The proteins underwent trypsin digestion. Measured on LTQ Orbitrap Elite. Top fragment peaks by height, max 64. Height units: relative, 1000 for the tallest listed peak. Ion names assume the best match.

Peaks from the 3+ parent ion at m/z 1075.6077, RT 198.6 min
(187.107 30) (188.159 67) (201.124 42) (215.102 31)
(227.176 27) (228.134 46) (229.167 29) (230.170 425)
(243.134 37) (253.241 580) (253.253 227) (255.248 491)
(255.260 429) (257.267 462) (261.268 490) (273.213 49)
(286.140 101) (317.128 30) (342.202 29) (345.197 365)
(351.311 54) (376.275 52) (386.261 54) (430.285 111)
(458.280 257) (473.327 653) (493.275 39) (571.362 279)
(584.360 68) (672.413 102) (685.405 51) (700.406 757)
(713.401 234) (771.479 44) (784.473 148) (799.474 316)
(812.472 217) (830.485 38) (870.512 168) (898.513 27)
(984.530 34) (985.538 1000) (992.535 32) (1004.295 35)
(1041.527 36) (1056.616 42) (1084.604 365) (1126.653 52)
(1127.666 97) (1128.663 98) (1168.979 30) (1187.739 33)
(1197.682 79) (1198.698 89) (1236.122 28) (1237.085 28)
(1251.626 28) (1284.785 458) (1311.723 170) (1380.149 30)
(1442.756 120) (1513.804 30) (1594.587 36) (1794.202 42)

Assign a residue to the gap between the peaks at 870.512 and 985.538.
A gap of 115.026 fits aspartate (D), residue mass 115.027.

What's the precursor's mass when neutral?
In daltons, 3223.801, from (m/z − 1.00728) × 3.

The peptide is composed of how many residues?
23 residues long.

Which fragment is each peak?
{"376.275": "y1", "473.327": "y2", "830.485": "y5", "1187.739": "y6", "1284.785": "y7", "345.197": "b1", "458.280": "b2", "571.362": "b3", "700.406": "b4", "799.474": "b5", "870.512": "b6", "985.538": "b7", "1084.604": "b8", "1197.682": "b9", "1311.723": "b10", "1513.804": "b12", "812.472": "y5-H2O", "430.285": "a2", "672.413": "a4", "771.479": "a5", "1056.616": "a8", "187.107": "int. DV-CO", "215.102": "int. DV", "227.176": "int. LL", "228.134": "int. LN", "243.134": "int. LE", "286.140": "int. VAD", "317.128": "int. NMA", "342.202": "int. LEV", "584.360": "int. PK(+229.16)E", "713.401": "int. PK(+229.16)EE", "230.170": "cleaved tag"}

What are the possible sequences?
(+229.16)-DLLEVADVLNMAVDNVPK(+229.16)EEVPK(+229.16)
Chance of being right: 99%

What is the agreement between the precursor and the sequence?
That is an error of +0.9 ppm, since the calculated m/z is 1075.6067.